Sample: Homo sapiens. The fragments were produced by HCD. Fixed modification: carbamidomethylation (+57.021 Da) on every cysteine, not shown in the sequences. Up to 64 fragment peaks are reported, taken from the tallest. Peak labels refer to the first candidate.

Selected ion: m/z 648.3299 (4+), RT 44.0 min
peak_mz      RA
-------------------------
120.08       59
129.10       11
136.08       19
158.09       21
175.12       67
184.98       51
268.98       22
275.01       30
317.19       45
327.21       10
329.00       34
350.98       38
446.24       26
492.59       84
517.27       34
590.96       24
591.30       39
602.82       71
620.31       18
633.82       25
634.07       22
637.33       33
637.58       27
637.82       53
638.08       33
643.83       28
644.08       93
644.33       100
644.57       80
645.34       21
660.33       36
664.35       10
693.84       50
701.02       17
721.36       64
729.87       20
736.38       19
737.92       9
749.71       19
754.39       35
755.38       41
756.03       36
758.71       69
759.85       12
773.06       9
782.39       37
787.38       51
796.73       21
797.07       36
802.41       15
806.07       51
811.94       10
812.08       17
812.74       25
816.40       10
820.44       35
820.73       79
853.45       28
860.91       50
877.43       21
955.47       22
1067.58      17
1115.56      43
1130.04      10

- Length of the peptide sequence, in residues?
  22 residues in total.

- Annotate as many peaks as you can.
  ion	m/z
y1 +R	175.12
y3 +AA	317.19
y4 +E	446.24
y5 +A	517.27
y6 +F	664.35
y7 +G	721.36
y8 +V	820.44
y11 2+ +NNR	602.82
y12 2+ +D	660.33
y13 3+ +R	492.59
y18 3+	701.02
y19 3+ +Y	755.38
b3 +IGR	327.21
b6 +YYT	754.39
b7 +V	853.45
b9 +FD	1115.56
b11 2+ +RD	693.84
b14 3+ +NNR	590.96
b19 3+	758.71
b20 3+ +A	782.39
b21 3+ +A	806.07
y1-NH3	158.09
y13-NH3 2+	729.87
y14-NH3 2+	787.38
y15-NH3 2+	860.91
b6-H2O	736.38
b14-NH3 2+	877.43
b16-NH3 2+	955.47
precursor-H2O 4+	643.83
precursor-NH3 4+	644.08
immonium F	120.08
immonium Y	136.08
b14 3+ isotope	591.30
precursor-NH3 4+ isotope	644.33
precursor-NH3 4+ 2nd isotope	644.57

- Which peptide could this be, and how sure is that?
  * IGRYYTVFDRDNNRVGFAEAAR [confident]

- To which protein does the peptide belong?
  Cathepsin D (CTSD, P07339), residues 390 to 411.

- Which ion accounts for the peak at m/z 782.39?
  m/z 782.39, ion b20 3+, the first 20 residues (IGRYYTVFDRDNNRVGFAEA), charge 3+.

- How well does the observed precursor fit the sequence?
  Calc. m/z 648.3282, error +2.6 ppm.

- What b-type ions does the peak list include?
  b3, b6, b7, b9, b11, b14, b19, b20 and b21.